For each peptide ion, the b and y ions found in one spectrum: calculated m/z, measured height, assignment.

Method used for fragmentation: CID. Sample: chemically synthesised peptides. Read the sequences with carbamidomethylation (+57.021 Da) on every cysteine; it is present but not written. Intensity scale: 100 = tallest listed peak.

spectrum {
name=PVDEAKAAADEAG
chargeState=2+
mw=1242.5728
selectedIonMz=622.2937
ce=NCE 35
ion at 197.128, 7 b_2
ion at 276.119, 2 y_3
ion at 312.155, 11 b_3
ion at 356.187, 1 b_7++
ion at 391.146, 5 y_4
ion at 402.198, 1 y_9++
ion at 427.224, 2 b_9++
ion at 441.198, 10 b_4
ion at 462.183, 15 y_5
ion at 484.738, 25 b_10++
ion at 512.235, 22 b_5
ion at 524.233, 2 y_11++
ion at 533.220, 8 y_6
ion at 549.259, 76 b_11++
ion at 573.767, 6 y_12++
ion at 584.778, 100 b_12++
ion at 604.257, 59 y_7
ion at 640.330, 10 b_6
ion at 711.367, 11 b_7
ion at 732.352, 11 y_8
ion at 782.404, 32 b_8
ion at 803.389, 14 y_9
ion at 853.441, 30 b_9
ion at 932.432, 8 y_10
ion at 968.468, 12 b_10
ion at 1047.459, 41 y_11
ion at 1097.511, 12 b_11
ion at 1146.527, 3 y_12
}

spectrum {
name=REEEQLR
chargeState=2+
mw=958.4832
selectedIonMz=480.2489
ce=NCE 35
ion at 175.119, 60 y_1
ion at 272.622, 3 b_4++
ion at 273.156, 1 y_4++
ion at 286.151, 23 b_2
ion at 288.203, 10 y_2
ion at 402.198, 19 y_6++
ion at 415.194, 52 b_3
ion at 416.262, 100 y_3
ion at 544.236, 72 b_4
ion at 545.304, 71 y_4
ion at 672.295, 72 b_5
ion at 674.347, 42 y_5
ion at 785.379, 91 b_6
ion at 803.389, 52 y_6
}

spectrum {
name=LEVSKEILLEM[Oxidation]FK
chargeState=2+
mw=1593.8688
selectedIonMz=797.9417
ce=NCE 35
ion at 243.134, 49 b_2
ion at 294.181, 4 y_2
ion at 342.202, 6 b_3
ion at 400.232, 1 b_7++
ion at 429.234, 6 b_4
ion at 441.217, 19 y_3
ion at 455.259, 2 y_7++
ion at 513.316, 1 b_9++
ion at 557.329, 15 b_5
ion at 570.259, 35 y_4
ion at 627.344, 23 y_10++
ion at 651.355, 14 b_11++
ion at 676.878, 79 y_11++
ion at 683.343, 39 y_5
ion at 686.372, 23 b_6
ion at 724.889, 6 b_12++
ion at 741.400, 26 y_12++
ion at 799.456, 1 b_7
ion at 909.511, 33 y_7
ion at 912.540, 32 b_8
ion at 1025.624, 34 b_9
ion at 1038.554, 45 y_8
ion at 1154.667, 18 b_10
ion at 1166.649, 12 y_9
ion at 1253.681, 20 y_10
ion at 1301.702, 5 b_11
ion at 1352.749, 100 y_11
ion at 1448.771, 7 b_12
}

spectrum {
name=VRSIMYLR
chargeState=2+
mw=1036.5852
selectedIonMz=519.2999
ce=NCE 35
ion at 175.119, 31 y_1
ion at 256.177, 15 b_2
ion at 288.203, 5 y_2
ion at 294.170, 1 b_5++
ion at 343.209, 5 b_3
ion at 348.199, 1 y_5++
ion at 375.702, 2 b_6++
ion at 432.244, 2 b_7++
ion at 451.266, 11 y_3
ion at 456.293, 6 b_4
ion at 469.766, 9 y_7++
ion at 582.307, 22 y_4
ion at 587.333, 23 b_5
ion at 695.391, 19 y_5
ion at 750.397, 51 b_6
ion at 782.423, 100 y_6
ion at 863.481, 77 b_7
}

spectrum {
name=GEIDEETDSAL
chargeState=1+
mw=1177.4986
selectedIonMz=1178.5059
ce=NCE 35
ion at 405.198, 1 y_4
ion at 415.182, 1 b_4
ion at 506.246, 1 y_5
ion at 544.225, 3 b_5
ion at 635.288, 2 y_6
ion at 673.268, 6 b_6
ion at 764.331, 2 y_7
ion at 774.315, 6 b_7
ion at 879.358, 4 y_8
ion at 889.342, 16 b_8
ion at 976.374, 25 b_9
ion at 992.442, 2 y_9
ion at 1047.411, 100 b_10
ion at 1121.484, 1 y_10
}

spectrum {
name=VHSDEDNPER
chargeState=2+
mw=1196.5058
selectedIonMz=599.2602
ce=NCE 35
ion at 175.119, 2 y_1
ion at 237.135, 38 b_2
ion at 324.167, 5 b_3
ion at 401.214, 11 y_3
ion at 439.194, 8 b_4
ion at 481.197, 1 y_8++
ion at 515.257, 40 y_4
ion at 549.726, 33 y_9++
ion at 568.236, 2 b_5
ion at 630.284, 7 y_5
ion at 683.263, 19 b_6
ion at 759.327, 6 y_6
ion at 797.306, 11 b_7
ion at 874.354, 12 y_7
ion at 961.386, 100 y_8
ion at 1023.401, 6 b_9
}